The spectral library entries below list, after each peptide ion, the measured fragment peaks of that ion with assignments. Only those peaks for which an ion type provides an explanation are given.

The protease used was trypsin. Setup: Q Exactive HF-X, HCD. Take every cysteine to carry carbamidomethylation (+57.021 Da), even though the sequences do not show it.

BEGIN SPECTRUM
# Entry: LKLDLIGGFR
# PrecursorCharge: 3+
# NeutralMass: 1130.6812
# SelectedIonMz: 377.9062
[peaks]
• 120.0826 <125> imm F
• 175.1213 <121> y1
• 305.1644 <104> y2-17
• 322.1934 <51> y2
• 342.2084 <56> LDL internal
• 419.2094 <74> y4-17
• 436.2360 <999> y4
• 470.3034 <159> b4
• 549.3190 <53> y5
• 555.3957 <53> a5
• 583.3895 <178> b5
END SPECTRUM
ID confidence: high

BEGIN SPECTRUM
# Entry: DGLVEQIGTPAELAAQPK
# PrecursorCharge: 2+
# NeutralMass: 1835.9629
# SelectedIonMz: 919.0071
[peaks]
• 129.1043 <79> y1-18
• 229.1212 <131> VE internal
• 244.1686 <275> y2
• 258.1121 <91> EQ internal
• 258.1482 <118> a3
• 286.1435 <686> b3
• 357.1790 <125> VEQ internal
• 372.2315 <73> y3
• 385.2134 <263> b4
• 443.2692 <88> y4
• 496.2453 <76> b5-18
• 514.2553 <85> b5
• 642.3179 <220> b6
• 755.4003 <172> b7
• 924.5266 <583> y9
• 1025.5769 <154> y10
• 1064.5859 <79> y11-18
• 1082.5977 <999> y11
• 1195.6853 <300> y12
• 1323.7417 <137> y13
• 1452.7885 <164> y14
END SPECTRUM
ID confidence: fairly high

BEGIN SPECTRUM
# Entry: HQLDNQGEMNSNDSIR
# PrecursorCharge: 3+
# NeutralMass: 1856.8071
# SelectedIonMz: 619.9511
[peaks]
• 102.0567 <357> imm E
• 104.0544 <473> imm M
• 110.0729 <287> imm H
• 175.1214 <561> y1
• 187.0739 <201> GE internal
• 266.1281 <293> b2
• 304.6480 <241> b5^2
• 368.6769 <227> b6^2
• 375.2403 <281> y3
• 379.2142 <247> b3
• 397.1888 <287> b7^2
• 494.2442 <370> b4
• 604.3159 <334> y5
• 608.2877 <404> b5
• 691.3456 <780> y6
• 736.3550 <224> b6
• 788.3640 <345> y7-17
• 793.3710 <398> b7
• 805.3913 <999> y7
• 905.3888 <221> b8-17
• 919.4088 <233> y8-17
• 922.4143 <633> b8
• 936.4333 <751> y8
• 1122.5038 <225> y10
END SPECTRUM
ID confidence: high

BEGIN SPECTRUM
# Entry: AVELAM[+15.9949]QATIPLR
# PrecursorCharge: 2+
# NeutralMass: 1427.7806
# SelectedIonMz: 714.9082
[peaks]
• 143.1198 <327> a2
• 171.1150 <368> b2
• 175.1211 <164> y1
• 300.1588 <336> b3
• 385.2607 <999> y3
• 413.2480 <91> b4
• 498.3471 <120> y4
• 599.3964 <207> y5
• 670.4345 <228> y6
• 798.4941 <245> y7
• 881.5291 <117> y8-64
• 945.5309 <217> y8
• 952.5691 <149> y9-64
• 1016.5709 <261> y9
• 1129.6619 <87> y10
END SPECTRUM
ID confidence: high

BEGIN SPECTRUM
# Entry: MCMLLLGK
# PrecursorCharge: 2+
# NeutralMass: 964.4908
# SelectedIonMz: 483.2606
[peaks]
• 104.0546 <999> imm M
• 129.1041 <258> y1-18
• 130.0881 <162> y1-17
• 133.0450 <65> imm C(cam)
• 147.1148 <342> y1
• 186.1262 <79> y2-18
• 187.1119 <64> y2-17
• 204.1371 <422> y2
• 227.1785 <62> LL internal
• 245.1349 <165> ML internal
• 264.0847 <193> a2
• 292.0822 <535> b2
• 317.2224 <388> y3
• 358.2206 <253> MLL internal
• 405.1675 <255> CML internal
• 417.7365 <89> y7^2
• 423.1243 <118> b3
• 430.3083 <268> y4
• 518.2532 <180> CMLL internal
• 543.3932 <266> y5
• 674.4354 <615> y6
• 834.4674 <562> y7
END SPECTRUM
ID confidence: high